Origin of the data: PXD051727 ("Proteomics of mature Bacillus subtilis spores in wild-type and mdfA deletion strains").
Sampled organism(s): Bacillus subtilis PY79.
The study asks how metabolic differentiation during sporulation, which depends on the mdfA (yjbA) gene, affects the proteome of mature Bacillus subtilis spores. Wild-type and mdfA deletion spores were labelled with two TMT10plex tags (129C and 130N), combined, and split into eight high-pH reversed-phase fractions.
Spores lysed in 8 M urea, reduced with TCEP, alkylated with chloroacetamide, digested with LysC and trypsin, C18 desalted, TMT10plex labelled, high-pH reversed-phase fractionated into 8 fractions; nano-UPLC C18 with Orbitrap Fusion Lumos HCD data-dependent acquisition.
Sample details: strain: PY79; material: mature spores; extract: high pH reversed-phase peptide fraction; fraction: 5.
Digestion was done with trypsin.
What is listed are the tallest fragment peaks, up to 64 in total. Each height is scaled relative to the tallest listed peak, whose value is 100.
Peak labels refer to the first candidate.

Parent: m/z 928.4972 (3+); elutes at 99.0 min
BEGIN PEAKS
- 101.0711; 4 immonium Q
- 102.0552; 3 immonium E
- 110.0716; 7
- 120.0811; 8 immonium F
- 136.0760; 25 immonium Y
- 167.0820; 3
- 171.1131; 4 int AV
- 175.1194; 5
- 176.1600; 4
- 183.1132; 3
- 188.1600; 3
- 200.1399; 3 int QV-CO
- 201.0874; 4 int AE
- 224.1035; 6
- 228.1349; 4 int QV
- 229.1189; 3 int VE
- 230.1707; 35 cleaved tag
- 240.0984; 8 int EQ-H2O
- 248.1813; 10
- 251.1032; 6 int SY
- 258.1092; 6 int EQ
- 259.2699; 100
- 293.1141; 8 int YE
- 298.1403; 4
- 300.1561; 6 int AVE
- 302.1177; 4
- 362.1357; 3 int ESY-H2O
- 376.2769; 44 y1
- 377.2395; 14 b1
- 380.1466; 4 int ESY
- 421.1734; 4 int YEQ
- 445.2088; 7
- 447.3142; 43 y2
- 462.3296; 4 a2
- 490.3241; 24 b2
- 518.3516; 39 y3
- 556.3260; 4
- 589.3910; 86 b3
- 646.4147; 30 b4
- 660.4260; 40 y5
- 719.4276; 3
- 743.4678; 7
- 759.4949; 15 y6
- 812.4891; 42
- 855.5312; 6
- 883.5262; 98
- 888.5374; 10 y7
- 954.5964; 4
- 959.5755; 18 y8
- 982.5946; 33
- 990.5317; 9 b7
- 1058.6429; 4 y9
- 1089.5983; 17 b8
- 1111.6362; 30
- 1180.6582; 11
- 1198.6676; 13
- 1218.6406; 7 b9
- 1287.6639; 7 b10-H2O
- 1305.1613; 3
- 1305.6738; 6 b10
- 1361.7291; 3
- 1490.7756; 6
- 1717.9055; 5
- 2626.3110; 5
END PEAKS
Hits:
- [+229.1629]-FIVGP[+15.9949]C[+57.0215]AVESYEQVAEVAAAAK[+229.1629] (prob. 45%)